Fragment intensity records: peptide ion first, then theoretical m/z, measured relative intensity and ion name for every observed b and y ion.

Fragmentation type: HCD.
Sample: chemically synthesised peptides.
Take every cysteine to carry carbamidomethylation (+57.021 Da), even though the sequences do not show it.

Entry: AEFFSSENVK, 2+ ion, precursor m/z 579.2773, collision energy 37
<peaks>
147.113 , 0.14 "y1"
201.087 , 0.98 "b2"
246.181 , 0.12 "y2"
348.155 , 0.15 "b3"
360.224 , 0.27 "y3"
405.703 , 0.01 "y7^2+"
489.267 , 0.09 "y4"
495.224 , 0.01 "b4"
576.299 , 0.29 "y5"
663.331 , 1.00 "y6"
810.399 , 0.52 "y7"
957.468 , 0.25 "y8"
1086.510 , 0.01 "y9"
</peaks>

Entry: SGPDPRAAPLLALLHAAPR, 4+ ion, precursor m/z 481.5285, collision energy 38
<peaks>
145.061 , 0.19 "b2"
175.119 , 0.13 "y1"
242.114 , 0.06 "b3"
272.172 , 0.11 "y2"
276.156 , 0.61 "y5^2+"
332.698 , 0.14 "y6^2+"
343.209 , 0.20 "y3"
357.140 , 0.08 "b4"
389.240 , 0.07 "y7^2+"
414.246 , 0.78 "y4"
424.759 , 0.15 "y8^2+"
481.301 , 0.13 "y9^2+"
522.991 , 0.39 "y15^3+"
537.843 , 0.04 "y10^2+"
551.305 , 1.00 "y5"
551.314 , 1.00 "b17^3+"
664.389 , 0.45 "y6"
752.369 , 0.06 "b8"
777.473 , 0.23 "y7"
848.510 , 0.24 "y8"
961.594 , 0.07 "y9"
</peaks>

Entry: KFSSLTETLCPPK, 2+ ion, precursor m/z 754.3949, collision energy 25
<peaks>
147.113 , 0.14 "y1"
244.166 , 0.06 "y2"
276.171 , 0.13 "b2"
341.218 , 1.00 "y3"
501.249 , 0.14 "y4"
563.319 , 0.19 "b5"
614.333 , 0.06 "y5"
715.381 , 0.15 "y6"
844.423 , 0.07 "y7"
945.471 , 0.30 "y8"
1007.541 , 0.07 "b9"
1058.555 , 0.07 "y9"
1145.587 , 0.18 "y10"
1167.571 , 0.53 "b10"
1232.619 , 0.40 "y11"
1379.688 , 0.35 "y12"
</peaks>

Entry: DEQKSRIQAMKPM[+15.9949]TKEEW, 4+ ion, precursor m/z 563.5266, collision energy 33
<peaks>
205.097 , 1.00 "y1"
245.077 , 0.53 "b2"
334.140 , 0.05 "y2"
372.685 , 0.15 "b6^2+"
373.135 , 0.11 "b3"
429.227 , 0.03 "b7^2+"
468.710 , 0.29 "y7^2+"
471.582 , 0.03 "b12^3+"
493.257 , 0.17 "b8^2+"
528.775 , 0.13 "b9^2+"
532.758 , 0.07 "y8^2+"
554.276 , 0.07 "b14^3+"
555.281 , 0.31 "y13^3+"
584.292 , 0.70 "y14^3+"
594.296 , 0.22 "b10^2+"
596.975 , 0.15 "b15^3+"
598.278 , 0.03 "y9^2+"
626.990 , 0.62 "y15^3+"
633.797 , 0.09 "y10^2+"
639.989 , 0.15 "b16^3+"
658.343 , 0.23 "b11^2+"
669.677 , 0.50 "y16^3+"
683.003 , 0.41 "b17^3+"
692.325 , 0.08 "y5"
712.691 , 0.04 "y17^3+"
744.363 , 0.05 "b6"
936.413 , 0.10 "y7"
</peaks>

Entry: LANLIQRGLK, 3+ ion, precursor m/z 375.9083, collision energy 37
<peaks>
147.113 , 0.43 "y1"
159.113 , 0.01 "y3^2+"
185.128 , 0.32 "b2"
237.163 , 0.02 "y4^2+"
260.197 , 0.06 "y2"
299.171 , 0.33 "b3"
301.193 , 0.05 "y5^2+"
317.218 , 0.18 "y3"
357.735 , 0.18 "y6^2+"
412.255 , 0.02 "b4"
414.277 , 0.13 "y7^2+"
433.764 , 0.01 "b8^2+"
471.298 , 0.05 "y8^2+"
506.817 , 0.02 "y9^2+"
601.378 , 0.96 "y5"
714.462 , 1.00 "y6"
827.546 , 0.28 "y7"
866.521 , 0.02 "b8"
941.589 , 0.03 "y8"
</peaks>

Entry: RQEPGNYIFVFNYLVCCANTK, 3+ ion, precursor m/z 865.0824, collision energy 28
<peaks>
147.113 , 0.15 "y1"
248.160 , 0.17 "y2"
362.203 , 0.23 "y3"
414.210 , 0.18 "b3"
423.199 , 0.34 "b7^2+"
433.241 , 0.16 "y4"
479.741 , 0.33 "b8^2+"
553.275 , 0.64 "b9^2+"
593.271 , 0.33 "y5"
602.809 , 0.51 "b10^2+"
676.343 , 0.20 "b11^2+"
682.327 , 0.30 "b6"
733.365 , 0.22 "b12^2+"
753.302 , 1.00 "y6"
814.896 , 0.72 "b13^2+"
845.390 , 0.52 "b7"
852.370 , 0.98 "y7"
871.438 , 0.07 "b14^2+"
958.474 , 0.73 "b8"
965.454 , 0.75 "y8"
1105.542 , 0.76 "b9"
1128.518 , 0.39 "y9"
1204.611 , 0.56 "b10"
1242.561 , 0.43 "y10"
1351.679 , 0.16 "b11"
1389.629 , 0.30 "y11"
1465.722 , 0.12 "b12"
1488.697 , 0.07 "y12"
1635.766 , 0.07 "y13"
</peaks>

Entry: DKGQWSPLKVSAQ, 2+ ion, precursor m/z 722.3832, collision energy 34
<peaks>
147.076 , 1.00 "y1"
218.114 , 0.16 "y2"
244.129 , 0.30 "b2"
301.151 , 0.05 "b3"
305.146 , 0.06 "y3"
404.214 , 0.05 "y4"
429.209 , 0.08 "b4"
532.309 , 0.08 "y5"
570.314 , 0.05 "b10^2+"
615.289 , 0.05 "b5"
649.349 , 0.07 "b12^2+"
664.870 , 0.12 "y12^2+"
702.321 , 0.07 "b6"
742.446 , 0.21 "y7"
829.478 , 0.12 "y8"
912.457 , 0.07 "b8"
1015.557 , 0.10 "y9"
1040.552 , 0.06 "b9"
1139.621 , 0.06 "b10"
1200.637 , 0.08 "y11"
1297.690 , 0.05 "b12"
</peaks>

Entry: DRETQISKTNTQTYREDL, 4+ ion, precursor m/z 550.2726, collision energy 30
<peaks>
132.102 , 0.72 "y1"
247.129 , 0.32 "y2"
372.188 , 0.15 "b6^2+"
401.178 , 0.13 "b3"
502.226 , 0.42 "b4"
532.273 , 0.49 "y4"
587.297 , 0.22 "b10^2+"
608.306 , 0.17 "b15^3+"
630.284 , 0.95 "b5"
637.820 , 0.26 "b11^2+"
651.320 , 0.13 "b16^3+"
695.336 , 0.58 "y5"
728.357 , 0.33 "y12^2+"
743.368 , 0.31 "b6"
784.899 , 0.15 "y13^2+"
796.384 , 1.00 "y6"
830.400 , 0.19 "b7"
924.442 , 0.17 "y7"
</peaks>

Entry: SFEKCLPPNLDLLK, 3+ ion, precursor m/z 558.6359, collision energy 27
<peaks>
147.113 , 0.07 "y1"
187.144 , 0.01 "y3^2+"
235.108 , 0.13 "b2"
260.197 , 0.03 "y2"
301.200 , 0.01 "y5^2+"
326.642 , 0.03 "b5^2+"
364.150 , 0.03 "b3"
373.281 , 0.05 "y3"
383.184 , 0.05 "b6^2+"
406.747 , 0.08 "y7^2+"
431.710 , 0.09 "b7^2+"
455.274 , 1.00 "y8^2+"
480.236 , 0.02 "b8^2+"
488.308 , 0.05 "y4"
492.245 , 0.06 "b4"
537.258 , 0.07 "b9^2+"
593.800 , 0.01 "b10^2+"
601.392 , 0.08 "y5"
652.276 , 0.23 "b5"
655.879 , 0.04 "y11^2+"
715.435 , 0.17 "y6"
720.400 , 0.13 "y12^2+"
765.360 , 0.67 "b6"
793.934 , 0.01 "y13^2+"
812.488 , 1.00 "y7"
862.413 , 0.01 "b7"
909.540 , 0.39 "y8"
1022.624 , 0.02 "y9"
1073.508 , 0.01 "b9"
1182.655 , 0.02 "y10"
</peaks>

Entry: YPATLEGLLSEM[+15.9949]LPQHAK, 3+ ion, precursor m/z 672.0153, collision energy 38
<peaks>
147.113 , 0.07 "y1"
218.150 , 0.11 "y2"
261.123 , 0.16 "b2"
290.664 , 0.07 "y5^2+"
332.160 , 0.04 "b3"
355.209 , 0.39 "y3"
433.208 , 0.03 "b4"
483.267 , 0.08 "y4"
528.761 , 0.02 "y9^2+"
546.292 , 0.05 "b5"
580.320 , 1.00 "y5"
585.303 , 0.03 "y10^2+"
670.356 , 0.01 "y12^2+"
675.335 , 0.04 "b6"
693.404 , 0.19 "y6"
732.356 , 0.15 "b7"
840.440 , 0.12 "y7"
845.440 , 0.15 "b8"
958.524 , 0.03 "b9"
969.482 , 0.06 "y8"
1056.514 , 0.16 "y9"
1169.598 , 0.05 "y10"
</peaks>

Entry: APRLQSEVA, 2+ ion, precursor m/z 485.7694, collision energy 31
<peaks>
169.097 , 0.01 "b2"
189.123 , 0.14 "y2"
283.674 , 0.03 "b5^2+"
325.198 , 0.02 "b3"
327.190 , 0.05 "b6^2+"
391.711 , 0.08 "b7^2+"
438.282 , 0.02 "b4"
566.341 , 0.16 "b5"
653.373 , 0.14 "b6"
782.416 , 1.00 "b7"
802.442 , 0.01 "y7"
881.484 , 0.06 "b8"
899.495 , 0.01 "y8"
</peaks>

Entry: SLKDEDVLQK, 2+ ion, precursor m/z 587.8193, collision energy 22
<peaks>
201.123 , 0.09 "b2"
275.171 , 0.09 "y2"
329.218 , 0.03 "b3"
388.255 , 0.07 "y3"
394.195 , 0.01 "b7^2+"
444.245 , 0.07 "b4"
450.737 , 0.02 "b8^2+"
487.324 , 0.18 "y4"
487.761 , 1.00 "y8^2+"
514.767 , 0.02 "b9^2+"
544.303 , 0.07 "y9^2+"
573.288 , 0.04 "b5"
602.351 , 0.05 "y5"
688.315 , 0.15 "b6"
731.393 , 0.08 "y6"
787.383 , 0.08 "b7"
846.420 , 0.36 "y7"
900.467 , 0.08 "b8"
974.515 , 0.19 "y8"
1028.526 , 0.09 "b9"
</peaks>